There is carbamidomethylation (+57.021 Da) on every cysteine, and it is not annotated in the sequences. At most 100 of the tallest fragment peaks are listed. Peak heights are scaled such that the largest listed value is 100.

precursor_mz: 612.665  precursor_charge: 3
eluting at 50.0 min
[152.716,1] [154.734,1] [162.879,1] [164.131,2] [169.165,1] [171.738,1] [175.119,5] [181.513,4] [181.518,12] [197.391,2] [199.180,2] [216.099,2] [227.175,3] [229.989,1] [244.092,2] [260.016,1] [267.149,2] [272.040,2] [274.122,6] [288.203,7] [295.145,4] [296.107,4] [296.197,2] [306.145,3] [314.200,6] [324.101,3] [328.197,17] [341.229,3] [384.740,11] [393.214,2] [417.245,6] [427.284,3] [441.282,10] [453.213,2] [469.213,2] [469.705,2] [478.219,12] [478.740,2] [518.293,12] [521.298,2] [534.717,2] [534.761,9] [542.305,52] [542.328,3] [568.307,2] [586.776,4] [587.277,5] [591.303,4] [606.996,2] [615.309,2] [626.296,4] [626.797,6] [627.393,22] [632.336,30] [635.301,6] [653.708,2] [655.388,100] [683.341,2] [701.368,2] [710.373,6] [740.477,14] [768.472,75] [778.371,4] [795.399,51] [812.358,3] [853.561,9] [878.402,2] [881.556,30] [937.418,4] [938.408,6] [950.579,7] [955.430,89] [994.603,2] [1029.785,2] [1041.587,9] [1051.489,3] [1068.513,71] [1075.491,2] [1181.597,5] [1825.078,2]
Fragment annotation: 175.119 y_1 +R | 288.203 y_2 +L | 417.245 y_3 +E | 518.293 y_4 +T | 632.336 y_5 +N | 795.399 y_6 +Y | 955.430 y_7 +C | 478.219 y_7²⁺ | 1068.513 y_8 +L | 534.761 y_8²⁺ | 1181.597 y_9 +L | 591.303 y_9²⁺ | 341.229 b_3 +RAI | 542.305 b_5 +SN | 655.388 b_6 +L | 328.197 b_6²⁺ | 768.472 b_7 +L | 384.740 b_7²⁺ | 881.556 b_8 +L | 441.282 b_8²⁺ | 1041.587 b_9 +C | 521.298 b_9²⁺ | 710.373 b_12²⁺ +YNT | 615.309 y_5-NH3 | 778.371 y_6-NH3 | 937.418 y_7-H2O | 938.408 y_7-NH3 | 469.213 y_7-H2O²⁺ | 469.705 y_7-NH3²⁺ | 1051.489 y_8-NH3 | 701.368 b_12-H2O²⁺ | 627.393 a_6 | 740.477 a_7 | 853.561 a_8 | 199.180 internal LL-CO | 216.099 internal NT | 227.175 internal LL | 274.122 internal LC | 296.107 internal CY-CO | 324.101 internal CY
Peptide call: RAISNLLLCYNTELR - 99%
Elemental formula: C79H134N24O24S | Calculated mass: 1834.9724 Da | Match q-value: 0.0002 | Source protein: Radial spoke protein 10 (CHLRE_16g690450v5, A0A2K3CU78) | Position in protein: 305-319 | Species: Chlamydomonas reinhardtii | Precursor neutral mass: 1834.973 Da | Residues the ladder does not order: R1-I3, S4-N5

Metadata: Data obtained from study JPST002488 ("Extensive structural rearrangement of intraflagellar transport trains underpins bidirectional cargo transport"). The sample was obtained from Chlamydomonas reinhardtii. The protease used was trypsin. Spectrometer: Orbitrap Eclipse.